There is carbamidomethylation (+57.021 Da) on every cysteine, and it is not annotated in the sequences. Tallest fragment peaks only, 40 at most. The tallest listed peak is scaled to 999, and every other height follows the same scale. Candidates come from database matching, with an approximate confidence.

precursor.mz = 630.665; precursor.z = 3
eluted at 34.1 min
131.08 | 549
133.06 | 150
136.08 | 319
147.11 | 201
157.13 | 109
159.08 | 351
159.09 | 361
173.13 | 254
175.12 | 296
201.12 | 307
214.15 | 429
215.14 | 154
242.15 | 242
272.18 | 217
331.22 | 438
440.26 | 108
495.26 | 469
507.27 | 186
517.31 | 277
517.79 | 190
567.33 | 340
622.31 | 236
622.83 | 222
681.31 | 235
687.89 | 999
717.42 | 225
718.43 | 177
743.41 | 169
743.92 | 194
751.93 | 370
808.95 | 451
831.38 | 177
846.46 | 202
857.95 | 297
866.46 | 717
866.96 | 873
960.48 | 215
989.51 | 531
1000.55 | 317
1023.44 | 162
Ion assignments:
175.12 → y1 +R
331.22 → y2 +R
517.79 → y8++
567.33 → y9++ +V
687.89 → y11++ +LQ
751.93 → y12++ +Q
808.95 → y13++ +N
866.46 → y14++ +D
159.08 → b2 +SA
743.41 → y12-NH3++
857.95 → y14-NH3++
131.08 → a2
214.15 → int(QL-CO)
215.14 → int(IT)
242.15 → int(QL)
743.92 → y12-NH3++ isotope
866.96 → y14++ isotope
Best match: SADNQLQVIFITNDRR - 99%
PTMs: none | Chemical formula: C80H132N26O27 | Taxon: Homo sapiens | Neutral mass: 1888.973 Da | Order taken from the database: S1-A2, L6-Q7, I9-D14

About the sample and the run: The sample was sourced from Homo sapiens. Sample conditions: run type: fraction series; strain: Hep3B; material: cells; health: hepatocellular carcinoma; method: Q Exactive, data-dependent LC-MS/MS; fraction: fraction 10. Fragmentation by HCD.